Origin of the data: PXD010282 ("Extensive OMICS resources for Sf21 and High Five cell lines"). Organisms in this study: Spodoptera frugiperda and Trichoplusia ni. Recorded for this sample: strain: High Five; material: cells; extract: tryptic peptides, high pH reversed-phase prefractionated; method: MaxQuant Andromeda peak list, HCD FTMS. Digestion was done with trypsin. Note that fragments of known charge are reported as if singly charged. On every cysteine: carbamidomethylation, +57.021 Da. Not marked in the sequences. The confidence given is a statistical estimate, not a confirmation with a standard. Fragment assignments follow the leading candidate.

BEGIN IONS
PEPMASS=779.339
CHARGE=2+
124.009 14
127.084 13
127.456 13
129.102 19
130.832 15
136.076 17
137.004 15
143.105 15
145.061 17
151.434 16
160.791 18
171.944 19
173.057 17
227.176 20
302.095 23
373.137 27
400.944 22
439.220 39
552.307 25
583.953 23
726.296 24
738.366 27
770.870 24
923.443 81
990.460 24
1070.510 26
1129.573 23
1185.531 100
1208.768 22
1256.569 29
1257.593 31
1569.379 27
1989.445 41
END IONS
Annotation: 439.220 (y3) | 552.307 (y4) | 738.366 (y6) | 923.443 (y8) | 1070.510 (y9) | 1185.531 (y10) | 1256.569 (y11) | 173.057 (b2) | 302.095 (b3) | 373.137 (b4) | 129.102 (y1-H2O) | 145.061 (a2) | 136.076 (immonium Y)
Ranking:
* N[Deamidated]GEADFNADALYEK	0.95
Intensity explained: 51%
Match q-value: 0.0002
Observed mass: 1556.663 Da
Order not fixed by the main ion series: N1-G2, N7-A8, D9-A10, Y12-K14